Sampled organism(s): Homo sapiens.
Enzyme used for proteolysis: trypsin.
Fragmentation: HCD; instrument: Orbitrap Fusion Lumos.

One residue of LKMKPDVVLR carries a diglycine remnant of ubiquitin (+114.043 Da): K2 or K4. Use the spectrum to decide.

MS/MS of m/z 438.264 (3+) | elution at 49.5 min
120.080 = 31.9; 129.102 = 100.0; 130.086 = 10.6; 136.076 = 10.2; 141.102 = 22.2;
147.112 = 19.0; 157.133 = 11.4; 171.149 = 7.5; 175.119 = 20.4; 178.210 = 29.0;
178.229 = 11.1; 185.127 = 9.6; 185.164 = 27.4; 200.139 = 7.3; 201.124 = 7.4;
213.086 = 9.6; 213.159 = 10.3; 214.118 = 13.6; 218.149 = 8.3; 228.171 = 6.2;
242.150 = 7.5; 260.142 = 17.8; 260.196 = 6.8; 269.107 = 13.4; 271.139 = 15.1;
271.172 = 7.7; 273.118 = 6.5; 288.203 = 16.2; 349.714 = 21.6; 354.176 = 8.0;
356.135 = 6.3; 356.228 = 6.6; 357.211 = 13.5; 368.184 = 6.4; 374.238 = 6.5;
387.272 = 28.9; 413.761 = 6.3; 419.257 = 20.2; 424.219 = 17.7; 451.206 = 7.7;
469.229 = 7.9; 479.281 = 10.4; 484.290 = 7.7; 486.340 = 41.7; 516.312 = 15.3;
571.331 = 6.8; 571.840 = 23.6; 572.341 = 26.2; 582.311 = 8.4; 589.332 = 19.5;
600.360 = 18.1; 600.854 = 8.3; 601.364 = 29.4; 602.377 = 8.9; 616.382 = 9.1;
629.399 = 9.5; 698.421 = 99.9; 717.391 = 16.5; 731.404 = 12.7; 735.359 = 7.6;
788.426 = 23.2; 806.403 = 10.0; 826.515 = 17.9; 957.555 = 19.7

y8++ at 479.281, y7 at 826.515 and y8 at 957.555 will fit K2 but will not fit K4. The site is K2, that is, LK[+114.0429]MKPDVVLR.

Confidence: 0.99
Assigned peaks:
- 175.119: y1
- 288.203: y2
- 387.272: y3
- 486.340: y4
- 601.364: y5
- 698.421: y6
- 349.714: y6++
- 826.515: y7
- 413.761: y7++
- 957.555: y8
- 479.281: y8++
- 356.228: b2